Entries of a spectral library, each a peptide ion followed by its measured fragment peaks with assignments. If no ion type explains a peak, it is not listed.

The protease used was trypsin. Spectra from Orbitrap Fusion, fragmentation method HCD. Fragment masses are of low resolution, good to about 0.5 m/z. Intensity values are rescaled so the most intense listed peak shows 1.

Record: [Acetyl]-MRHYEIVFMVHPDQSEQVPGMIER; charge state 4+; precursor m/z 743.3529
mz[702.4]=1.00 = y6;
mz[351.7]=0.51 = y6++;
mz[703.3]=0.32 = y6 iso1;
mz[136.1]=0.25 = Y immonium;
mz[605.4]=0.23 = y5;
mz[913.7]=0.21 = b14++;
mz[929.4]=0.18 = y8;
mz[734.6]=0.16 = y13-H2O++ or b11-H2O++;
mz[175.1]=0.13 = y1;
mz[1126.5]=0.08 = b18-NH3++ or b18-H2O++;
mz[684.3]=0.08 = y6-H2O;
mz[486.3]=0.07 = b7++;
mz[530.2]=0.07 = y4-H2O;
mz[313.2]=0.06 = b2-NH3;
mz[548.3]=0.06 = y4
Confidence in the match: 90%

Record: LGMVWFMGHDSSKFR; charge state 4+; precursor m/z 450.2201
mz[606.4]=1.00 = y10++;
mz[532.9]=0.91 = y9++;
mz[467.3]=0.75 = y8++;
mz[699.4]=0.70 = y11++;
mz[739.3]=0.63 = y6;
mz[159.0]=0.62 = W immonium;
mz[438.9]=0.58 = y7++;
mz[120.2]=0.43 = F immonium;
mz[624.3]=0.42 = y5;
mz[933.4]=0.40 = y8;
mz[312.1]=0.31 = y8+++;
mz[158.0]=0.29 = y1-NH3;
mz[1064.5]=0.28 = y9;
mz[383.2]=0.27 = b4-H2O;
mz[294.1]=0.22 = b5++;
mz[934.4]=0.19 = y8 iso1;
mz[748.9]=0.19 = y12++;
mz[740.2]=0.19 = y6 iso1;
mz[625.3]=0.15 = y5 iso1;
mz[1211.4]=0.14 = y10;
mz[302.1]=0.14 = b3;
mz[876.3]=0.12 = y7;
mz[1065.4]=0.11 = y9 iso1;
mz[1212.5]=0.07 = y10 iso1;
mz[721.3]=0.05 = y6-H2O;
mz[877.4]=0.05 = y7 iso1;
mz[916.3]=0.03 = y8-NH3;
mz[915.3]=0.02 = y8-H2O;
mz[1397.6]=0.01 = y11
Confidence in the match: 99%